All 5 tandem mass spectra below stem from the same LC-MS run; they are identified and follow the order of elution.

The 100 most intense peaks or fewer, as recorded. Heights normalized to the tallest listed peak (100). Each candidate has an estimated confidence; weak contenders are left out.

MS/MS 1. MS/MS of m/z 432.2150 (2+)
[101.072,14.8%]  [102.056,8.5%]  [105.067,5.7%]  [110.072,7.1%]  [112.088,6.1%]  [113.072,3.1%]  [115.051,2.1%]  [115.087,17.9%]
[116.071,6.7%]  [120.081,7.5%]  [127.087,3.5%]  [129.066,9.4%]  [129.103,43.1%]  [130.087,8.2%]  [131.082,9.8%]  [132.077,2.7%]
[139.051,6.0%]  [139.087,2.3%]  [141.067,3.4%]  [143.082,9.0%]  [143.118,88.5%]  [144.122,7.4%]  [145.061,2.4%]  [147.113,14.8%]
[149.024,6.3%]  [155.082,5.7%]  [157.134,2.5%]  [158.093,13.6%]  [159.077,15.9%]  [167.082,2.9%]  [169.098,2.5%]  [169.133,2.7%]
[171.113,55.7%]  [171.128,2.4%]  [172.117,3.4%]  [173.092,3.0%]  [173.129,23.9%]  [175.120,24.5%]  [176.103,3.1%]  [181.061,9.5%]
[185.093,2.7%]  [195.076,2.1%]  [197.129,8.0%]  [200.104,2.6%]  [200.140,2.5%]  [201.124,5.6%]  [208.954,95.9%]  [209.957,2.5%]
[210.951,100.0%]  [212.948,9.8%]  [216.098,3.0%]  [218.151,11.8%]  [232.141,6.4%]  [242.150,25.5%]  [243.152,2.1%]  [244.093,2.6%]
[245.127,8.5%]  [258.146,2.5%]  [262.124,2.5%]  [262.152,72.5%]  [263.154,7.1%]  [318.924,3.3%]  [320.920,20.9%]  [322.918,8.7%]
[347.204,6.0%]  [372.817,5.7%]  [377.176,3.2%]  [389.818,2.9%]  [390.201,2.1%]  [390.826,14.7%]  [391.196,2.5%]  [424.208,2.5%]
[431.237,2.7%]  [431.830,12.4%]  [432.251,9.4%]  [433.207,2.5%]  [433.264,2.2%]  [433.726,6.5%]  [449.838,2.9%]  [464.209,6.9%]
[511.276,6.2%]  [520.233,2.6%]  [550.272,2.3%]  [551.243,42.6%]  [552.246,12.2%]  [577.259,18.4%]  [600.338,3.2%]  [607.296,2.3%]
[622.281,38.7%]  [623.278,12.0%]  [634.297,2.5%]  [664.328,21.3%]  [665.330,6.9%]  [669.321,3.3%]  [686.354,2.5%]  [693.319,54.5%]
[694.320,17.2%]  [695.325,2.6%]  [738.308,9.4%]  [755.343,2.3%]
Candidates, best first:
1) GLAASSDSR, 99%
Bond coverage: 7 of 8; From protein: Plastid lipid-associated protein/fibrillin conserved domain-containing protein (D9Q98_002013, A0A9D4TVE6); Organism: Chlorella vulgaris; Stretches of unproven order: G1-L2
Peaks accounted for: 112.088 [Imm-R-17], 143.118 [a2], 144.122 [a2 iso1], 158.093 [y1-17], 171.113 [b2], 172.117 [b2 iso1], 175.120 [y1], 242.150 [b3], 243.152 [b3 iso1], 245.127 [y2-17], 262.152 [y2], 263.154 [y2 iso1], 377.176 [y3], 464.209 [y4], 551.243 [y5], 552.246 [y5 iso1], 622.281 [y6], 693.319 [y7], 694.320 [y7 iso1], 695.325 [y7 iso2]

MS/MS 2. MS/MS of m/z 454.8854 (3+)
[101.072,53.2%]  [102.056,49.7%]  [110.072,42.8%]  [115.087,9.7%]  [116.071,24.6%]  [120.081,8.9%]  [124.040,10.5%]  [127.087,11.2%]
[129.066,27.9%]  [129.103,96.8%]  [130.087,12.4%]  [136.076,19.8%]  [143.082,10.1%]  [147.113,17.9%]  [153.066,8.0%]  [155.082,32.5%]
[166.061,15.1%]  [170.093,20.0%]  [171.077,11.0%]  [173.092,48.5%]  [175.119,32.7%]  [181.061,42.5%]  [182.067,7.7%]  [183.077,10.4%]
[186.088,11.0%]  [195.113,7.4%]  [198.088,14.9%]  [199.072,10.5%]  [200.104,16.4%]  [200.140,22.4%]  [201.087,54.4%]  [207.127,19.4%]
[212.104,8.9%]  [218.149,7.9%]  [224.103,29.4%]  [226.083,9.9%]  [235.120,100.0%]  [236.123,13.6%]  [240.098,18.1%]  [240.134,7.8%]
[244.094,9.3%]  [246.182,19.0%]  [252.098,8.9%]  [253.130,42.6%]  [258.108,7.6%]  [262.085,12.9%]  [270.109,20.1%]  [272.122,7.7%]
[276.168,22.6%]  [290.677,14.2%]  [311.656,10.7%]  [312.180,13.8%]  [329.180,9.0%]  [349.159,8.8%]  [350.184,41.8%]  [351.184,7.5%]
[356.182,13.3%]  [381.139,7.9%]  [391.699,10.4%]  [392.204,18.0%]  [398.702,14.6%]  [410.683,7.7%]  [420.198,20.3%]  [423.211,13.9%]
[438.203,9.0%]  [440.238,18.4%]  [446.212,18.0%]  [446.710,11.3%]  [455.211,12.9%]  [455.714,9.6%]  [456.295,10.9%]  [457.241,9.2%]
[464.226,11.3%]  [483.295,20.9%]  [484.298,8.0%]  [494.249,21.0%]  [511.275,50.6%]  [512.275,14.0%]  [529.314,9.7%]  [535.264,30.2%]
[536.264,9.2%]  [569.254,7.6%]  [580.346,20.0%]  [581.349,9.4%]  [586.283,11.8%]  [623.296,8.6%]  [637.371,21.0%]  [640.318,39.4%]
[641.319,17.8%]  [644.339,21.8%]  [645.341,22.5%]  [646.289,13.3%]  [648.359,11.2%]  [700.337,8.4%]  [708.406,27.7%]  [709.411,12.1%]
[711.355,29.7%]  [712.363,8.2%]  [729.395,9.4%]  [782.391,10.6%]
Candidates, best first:
1) AKEQENQANPHP, 99%
Bond coverage: 9 of 11; From protein: Uncharacterized protein (D9Q98_002316, A0A9D4TW54); Organism: Chlorella vulgaris; Stretches of unproven order: A1-K2, N6-Q7
Peaks accounted for: 101.072 [Imm-Q], 102.056 [Imm-E], 110.072 [Imm-H], 116.071 [y1], 200.140 [b2], 224.103 [y4-17^2], 235.120 [y2-18], 236.123 [y2-18 iso1], 253.130 [y2], 329.180 [b3], 350.184 [y3], 351.184 [y3 iso1], 457.241 [b4], 464.226 [y4], 535.264 [y5], 536.264 [y5 iso1], 569.254 [b5-17], 586.283 [b5], 646.289 [y6-17]
Likely interfering peptide: GAAAEAQHR, charge 2, m/z 455.73; its peaks: 129.066 [b2], 175.119 [y1], 200.104 [b3], 312.180 [y2], 440.238 [y3], 511.275 [y4], 640.318 [y5], 711.355 [y6], 782.391 [y7]

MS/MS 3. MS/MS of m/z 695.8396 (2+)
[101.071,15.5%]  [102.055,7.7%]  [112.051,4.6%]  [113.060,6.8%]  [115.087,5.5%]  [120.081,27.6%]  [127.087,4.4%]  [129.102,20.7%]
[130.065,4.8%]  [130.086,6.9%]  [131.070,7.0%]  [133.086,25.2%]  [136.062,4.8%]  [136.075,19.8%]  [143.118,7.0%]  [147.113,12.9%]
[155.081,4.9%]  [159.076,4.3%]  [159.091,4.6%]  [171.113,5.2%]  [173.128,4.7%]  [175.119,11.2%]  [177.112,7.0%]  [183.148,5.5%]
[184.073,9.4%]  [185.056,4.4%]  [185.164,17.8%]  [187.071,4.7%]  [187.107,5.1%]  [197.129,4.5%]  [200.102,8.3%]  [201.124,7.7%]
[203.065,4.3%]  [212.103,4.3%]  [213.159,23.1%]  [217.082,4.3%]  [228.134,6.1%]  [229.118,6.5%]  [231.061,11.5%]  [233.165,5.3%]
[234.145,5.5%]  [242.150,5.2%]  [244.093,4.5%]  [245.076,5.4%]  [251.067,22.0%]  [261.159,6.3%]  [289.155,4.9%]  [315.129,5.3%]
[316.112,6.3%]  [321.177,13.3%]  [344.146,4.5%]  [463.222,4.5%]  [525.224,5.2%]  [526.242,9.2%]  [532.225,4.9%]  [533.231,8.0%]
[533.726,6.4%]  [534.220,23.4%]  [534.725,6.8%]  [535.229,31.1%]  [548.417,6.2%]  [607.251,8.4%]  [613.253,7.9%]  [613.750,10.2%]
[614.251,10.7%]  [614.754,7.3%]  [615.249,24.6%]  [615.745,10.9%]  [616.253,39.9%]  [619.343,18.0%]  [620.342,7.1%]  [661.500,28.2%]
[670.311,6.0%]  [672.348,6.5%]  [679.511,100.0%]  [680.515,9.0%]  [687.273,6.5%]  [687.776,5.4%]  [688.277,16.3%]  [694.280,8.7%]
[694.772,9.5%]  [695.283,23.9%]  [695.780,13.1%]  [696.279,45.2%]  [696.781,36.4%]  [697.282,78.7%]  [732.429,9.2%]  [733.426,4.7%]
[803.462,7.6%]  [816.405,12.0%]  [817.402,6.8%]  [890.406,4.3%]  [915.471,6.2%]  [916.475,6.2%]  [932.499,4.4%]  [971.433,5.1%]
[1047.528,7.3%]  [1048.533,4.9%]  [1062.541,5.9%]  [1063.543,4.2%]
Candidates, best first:
1) DDLDEALGAAVSSK, 90%
Bond coverage: 10 of 13; From protein: Uncharacterized protein (D9Q98_004006, A0A9D4TQY8); Organism: Chlorella vulgaris; Stretches of unproven order: G8-A10
Peaks accounted for: 102.055 [Imm-E], 129.102 [y1-18], 130.086 [y1-17], 147.113 [y1], 203.065 [a2], 231.061 [b2], 234.145 [y2], 321.177 [y3], 344.146 [b3], 619.343 [y7], 620.342 [y7 iso1], 732.429 [y8], 733.426 [y8 iso1], 803.462 [y9], 915.471 [y10-17], 916.475 [y10-17 iso1], 932.499 [y10], 971.433 [b10], 1047.528 [y11], 1048.533 [y11 iso1]

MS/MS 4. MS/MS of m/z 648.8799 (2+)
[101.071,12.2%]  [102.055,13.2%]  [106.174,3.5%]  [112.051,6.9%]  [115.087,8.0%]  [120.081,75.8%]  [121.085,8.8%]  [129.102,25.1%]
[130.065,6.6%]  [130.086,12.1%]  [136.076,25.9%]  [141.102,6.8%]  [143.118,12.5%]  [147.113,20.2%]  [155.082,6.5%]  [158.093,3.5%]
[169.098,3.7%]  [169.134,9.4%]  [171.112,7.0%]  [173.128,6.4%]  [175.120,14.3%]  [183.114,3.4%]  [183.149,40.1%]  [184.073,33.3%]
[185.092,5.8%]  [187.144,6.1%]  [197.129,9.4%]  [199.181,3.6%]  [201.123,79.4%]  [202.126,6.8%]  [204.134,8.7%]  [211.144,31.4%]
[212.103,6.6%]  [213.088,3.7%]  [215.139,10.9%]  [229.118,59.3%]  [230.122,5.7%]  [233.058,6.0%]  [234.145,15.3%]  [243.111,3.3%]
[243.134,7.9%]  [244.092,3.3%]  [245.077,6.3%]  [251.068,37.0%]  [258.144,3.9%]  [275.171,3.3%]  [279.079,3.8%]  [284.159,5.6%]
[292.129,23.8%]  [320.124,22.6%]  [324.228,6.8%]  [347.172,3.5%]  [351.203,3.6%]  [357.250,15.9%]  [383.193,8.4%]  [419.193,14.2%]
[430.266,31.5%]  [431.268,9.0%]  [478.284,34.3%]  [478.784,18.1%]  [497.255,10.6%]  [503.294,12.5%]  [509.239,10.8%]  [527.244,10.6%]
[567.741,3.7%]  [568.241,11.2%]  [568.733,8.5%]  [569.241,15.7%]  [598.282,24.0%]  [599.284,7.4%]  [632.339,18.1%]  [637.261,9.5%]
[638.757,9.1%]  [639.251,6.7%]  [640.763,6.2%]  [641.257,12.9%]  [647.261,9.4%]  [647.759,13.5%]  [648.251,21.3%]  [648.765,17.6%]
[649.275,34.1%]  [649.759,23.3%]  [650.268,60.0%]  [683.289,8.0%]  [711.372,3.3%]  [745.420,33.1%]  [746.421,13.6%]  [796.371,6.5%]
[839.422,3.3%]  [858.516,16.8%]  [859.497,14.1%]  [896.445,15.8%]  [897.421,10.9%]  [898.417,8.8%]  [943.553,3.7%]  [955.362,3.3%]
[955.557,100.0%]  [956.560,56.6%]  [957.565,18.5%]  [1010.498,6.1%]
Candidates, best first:
1) DIIPLLEQVTR, 99%
Bond coverage: 7 of 10; From protein: Uncharacterized protein (D9Q98_004118, A0A9D4TRC5); Organism: Chlorella vulgaris; Stretches of unproven order: D1-I2, Q8-T10
Peaks accounted for: 101.071 [Imm-Q], 102.055 [Imm-E], 158.093 [y1-17], 175.120 [y1], 201.123 [a2], 202.126 [a2 iso1], 229.118 [b2], 230.122 [b2 iso1], 324.228 [internal-IIP], 478.284 [y8^2], 478.784 [y8^2 iso1], 503.294 [y4], 632.339 [y5], 745.420 [y6], 746.421 [y6 iso1], 858.516 [y7], 955.557 [y8], 956.560 [y8 iso1], 957.565 [y8 iso2]

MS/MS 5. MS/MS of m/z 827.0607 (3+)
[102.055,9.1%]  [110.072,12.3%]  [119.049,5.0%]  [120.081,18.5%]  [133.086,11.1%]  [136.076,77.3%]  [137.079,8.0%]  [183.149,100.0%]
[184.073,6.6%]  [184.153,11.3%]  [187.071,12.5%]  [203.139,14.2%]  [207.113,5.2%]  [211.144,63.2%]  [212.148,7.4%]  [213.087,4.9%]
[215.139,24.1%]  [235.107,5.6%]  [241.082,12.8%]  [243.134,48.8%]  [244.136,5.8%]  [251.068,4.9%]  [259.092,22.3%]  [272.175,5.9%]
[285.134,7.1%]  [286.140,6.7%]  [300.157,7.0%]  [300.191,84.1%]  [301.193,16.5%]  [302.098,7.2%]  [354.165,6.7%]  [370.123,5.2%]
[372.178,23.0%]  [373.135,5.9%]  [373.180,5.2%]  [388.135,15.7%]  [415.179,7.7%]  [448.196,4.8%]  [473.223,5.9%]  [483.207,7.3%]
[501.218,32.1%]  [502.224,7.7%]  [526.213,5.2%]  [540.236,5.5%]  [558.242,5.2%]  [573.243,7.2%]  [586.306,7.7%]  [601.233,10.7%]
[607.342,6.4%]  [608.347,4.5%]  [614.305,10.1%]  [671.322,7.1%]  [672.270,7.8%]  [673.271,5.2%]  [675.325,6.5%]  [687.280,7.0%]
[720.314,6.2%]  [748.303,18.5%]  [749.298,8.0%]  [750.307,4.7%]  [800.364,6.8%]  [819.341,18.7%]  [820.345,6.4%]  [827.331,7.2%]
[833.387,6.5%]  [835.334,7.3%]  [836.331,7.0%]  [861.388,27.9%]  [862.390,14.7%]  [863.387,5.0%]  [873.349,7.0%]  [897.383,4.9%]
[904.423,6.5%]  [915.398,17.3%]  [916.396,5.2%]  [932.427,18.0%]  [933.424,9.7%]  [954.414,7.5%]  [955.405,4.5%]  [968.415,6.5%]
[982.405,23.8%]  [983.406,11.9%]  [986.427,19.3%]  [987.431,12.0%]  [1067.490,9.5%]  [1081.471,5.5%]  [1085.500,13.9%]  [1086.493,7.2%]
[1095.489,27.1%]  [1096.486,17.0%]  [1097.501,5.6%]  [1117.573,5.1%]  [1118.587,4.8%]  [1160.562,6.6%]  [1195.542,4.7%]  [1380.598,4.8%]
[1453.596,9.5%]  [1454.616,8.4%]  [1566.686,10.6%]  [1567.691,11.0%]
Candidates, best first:
1) IEEELGEDAVYAGENYHFIPIA, 99%
Bond coverage: 13 of 21; From protein: phosphopyruvate hydratase (D9Q98_009541, A0A9D4TFD6); Organism: Chlorella vulgaris; Stretches of unproven order: I1-E2, Y11-A12, G13-I19
Peaks accounted for: 102.055 [Imm-E], 110.072 [Imm-H], 120.081 [Imm-F], 136.076 [Imm-Y], 137.079 [Imm-Y iso1], 183.149 [internal-IP-28], 184.153 [internal-IP-28 iso1], 187.071 [internal-GE], 203.139 [y2], 207.113 [internal-YA-28], 211.144 [internal-IP], 212.148 [internal-IP iso1], 215.139 [a2], 235.107 [internal-YA], 241.082 [internal-EE-18], 243.134 [b2], 244.136 [b2 iso1], 259.092 [internal-EE], 285.134 [internal-HF], 286.140 [internal-DAV], 300.157 [internal-ELG], 300.191 [y3], 301.193 [y3 iso1], 302.098 [internal-GED], 354.165 [b3-18], 370.123 [internal-EEE-18], 372.178 [b3], 373.135 [internal-GEDA], 373.180 [b3 iso1], 388.135 [internal-EEE], 415.179 [internal-LGED], 448.196 [internal-YHF], 473.223 [a4], 483.207 [b4-18], 501.218 [b4], 502.224 [b4 iso1], 586.306 [a5], 614.305 [b5], 671.322 [b6], 800.364 [b7], 897.383 [b8-18], 915.398 [b8], 916.396 [b8 iso1], 968.415 [b9-18], 986.427 [b9], 987.431 [b9 iso1], 1067.490 [b10-18], 1081.471 [b19-18^2], 1085.500 [b10], 1160.562 [y10], 1195.542 [b21^2]

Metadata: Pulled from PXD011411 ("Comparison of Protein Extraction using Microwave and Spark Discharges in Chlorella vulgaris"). Material from Chlorella vulgaris was analysed. The sample: material: whole cells; treatment: spark discharge; extract: pellet; time: directly processed. The peptides come from proteins digested with trypsin. Instrument and fragmentation method: Q Exactive, HCD.